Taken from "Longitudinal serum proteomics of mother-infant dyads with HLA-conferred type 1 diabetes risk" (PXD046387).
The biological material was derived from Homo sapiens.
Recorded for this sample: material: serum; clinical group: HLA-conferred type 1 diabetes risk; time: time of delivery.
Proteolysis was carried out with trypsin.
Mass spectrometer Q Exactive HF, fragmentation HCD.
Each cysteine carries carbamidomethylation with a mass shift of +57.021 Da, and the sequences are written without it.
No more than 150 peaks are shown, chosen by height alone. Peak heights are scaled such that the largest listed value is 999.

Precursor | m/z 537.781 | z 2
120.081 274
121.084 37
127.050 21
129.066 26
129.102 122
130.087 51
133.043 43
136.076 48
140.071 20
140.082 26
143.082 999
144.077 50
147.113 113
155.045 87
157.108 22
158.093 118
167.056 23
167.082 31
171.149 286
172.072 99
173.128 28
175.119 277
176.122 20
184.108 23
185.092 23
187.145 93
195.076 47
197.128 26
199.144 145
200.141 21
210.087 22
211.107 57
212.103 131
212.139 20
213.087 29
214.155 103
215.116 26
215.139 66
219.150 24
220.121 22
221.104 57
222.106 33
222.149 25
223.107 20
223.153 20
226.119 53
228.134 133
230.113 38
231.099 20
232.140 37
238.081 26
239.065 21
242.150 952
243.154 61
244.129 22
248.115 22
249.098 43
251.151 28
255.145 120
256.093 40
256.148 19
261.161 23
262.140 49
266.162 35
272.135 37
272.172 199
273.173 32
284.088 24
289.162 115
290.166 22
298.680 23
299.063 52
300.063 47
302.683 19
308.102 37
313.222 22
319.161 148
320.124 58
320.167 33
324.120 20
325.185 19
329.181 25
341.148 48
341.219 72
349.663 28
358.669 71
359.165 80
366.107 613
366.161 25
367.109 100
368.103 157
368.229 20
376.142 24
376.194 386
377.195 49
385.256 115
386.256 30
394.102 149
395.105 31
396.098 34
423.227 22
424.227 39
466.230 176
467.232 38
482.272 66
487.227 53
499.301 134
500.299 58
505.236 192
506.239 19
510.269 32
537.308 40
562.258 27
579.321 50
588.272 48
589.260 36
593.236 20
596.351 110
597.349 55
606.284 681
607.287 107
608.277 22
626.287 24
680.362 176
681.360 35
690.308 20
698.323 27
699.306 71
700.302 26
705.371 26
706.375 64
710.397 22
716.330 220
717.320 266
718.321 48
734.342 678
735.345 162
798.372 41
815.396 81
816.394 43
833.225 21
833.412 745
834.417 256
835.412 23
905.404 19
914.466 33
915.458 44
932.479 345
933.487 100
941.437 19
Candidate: [+43.0058]-VVVQTESGGR
Posterior probability: 90%
Modifications: carbamylation on the N-terminus | Calculated mass: 1073.5465 Da | Cleavages seen: 9 of 9 | Protein match: Pregnancy zone protein (PZP, P20742) | Location: 204-213 | Protein's organism: Homo sapiens
Explained peaks: 143.082: b1; 242.150: b2; 833.412: y8; 606.284: y6; 734.342: y7; 376.194: y4; 932.479: y9; 171.149: int VV-CO; 175.119: y1; 717.320: y7-NH3; 834.417: y8 isotope; 716.330: y7-H2O; 505.236: y5; 735.345: y7 isotope; 199.144: int VV; 228.134: int VQ; 212.103: int QT-H2O; 158.093: y1-NH3; 289.162: y3; 607.287: y6 isotope; 214.155: a2; 933.487: y9 isotope; 815.396: y8-H2O; 359.165: y4-NH3; 341.219: b3; 358.669: y7-H2O 2+; 243.154: b2 isotope; 487.227: y5-H2O; 377.195: y4 isotope; 588.272: y6-H2O; 718.321: y7-NH3 isotope; 915.458: y9-NH3; 816.394: y8-H2O isotope; 230.113: int QT; 232.140: y2; 272.135: y3-NH3; 589.260: y6-NH3; 914.466: y9-H2O; 213.087: int TE-H2O; 215.116: y2-NH3; 329.181: int VQT; 313.222: a3; 157.108: y1-H2O; 290.166: y3 isotope; 200.141: int VQ-CO; 231.099: int TE; 176.122: y1 isotope; 506.239: y5 isotope